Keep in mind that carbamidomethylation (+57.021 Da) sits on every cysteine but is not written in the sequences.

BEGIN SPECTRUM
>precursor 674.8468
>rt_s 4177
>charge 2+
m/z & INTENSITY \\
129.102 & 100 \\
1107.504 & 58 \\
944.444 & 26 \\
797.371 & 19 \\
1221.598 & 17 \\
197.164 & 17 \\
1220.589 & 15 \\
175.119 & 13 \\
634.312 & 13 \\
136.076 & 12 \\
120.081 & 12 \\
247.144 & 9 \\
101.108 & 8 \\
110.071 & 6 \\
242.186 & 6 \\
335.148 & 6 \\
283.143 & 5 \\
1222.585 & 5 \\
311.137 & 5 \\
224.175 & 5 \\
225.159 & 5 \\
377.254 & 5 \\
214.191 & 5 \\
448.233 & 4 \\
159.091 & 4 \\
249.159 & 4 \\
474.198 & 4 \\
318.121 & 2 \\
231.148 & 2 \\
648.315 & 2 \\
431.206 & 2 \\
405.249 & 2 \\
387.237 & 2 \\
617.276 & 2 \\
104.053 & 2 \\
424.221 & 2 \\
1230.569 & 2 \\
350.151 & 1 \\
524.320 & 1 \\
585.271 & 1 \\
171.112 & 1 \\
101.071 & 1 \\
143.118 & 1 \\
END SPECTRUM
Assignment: KIYFYWLCR, fair, 80%; KIYFYWICR, speculative, 15%
The sequence fits with Ile and with Leu.
Neutral mass: 1347.679 Da
Peak identities for the leading candidate:
mz,ion
175.119,y_1 +R
335.148,y_2 +C
448.233,y_3 +L
634.312,y_4 +W
797.371,y_5 +Y
944.444,y_6 +F
1107.504,y_7 +Y
1220.589,y_8 +I
242.186,b_2 +KI
405.249,b_3 +Y
318.121,y_2-NH3
431.206,y_3-NH3
224.175,b_2-H2O
225.159,b_2-NH3
387.237,b_3-H2O
101.108,a_1
214.191,a_2
377.254,a_3
283.143,internal YF-CO
311.137,internal YF
350.151,internal YW
424.221,internal IYF
474.198,internal YFY
120.081,imm F
136.076,imm Y
159.091,imm W
1221.598,y_8 13C

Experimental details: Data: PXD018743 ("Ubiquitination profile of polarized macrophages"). Species of origin: Mus musculus. Experimental condition: material: macrophages; treatment: interleukin-4; extract: K-ε-GG ubiquitin remnant peptide enrichment. Protease for the digest: trypsin. Note that the data were acquired on Q Exactive with HCD fragmentation.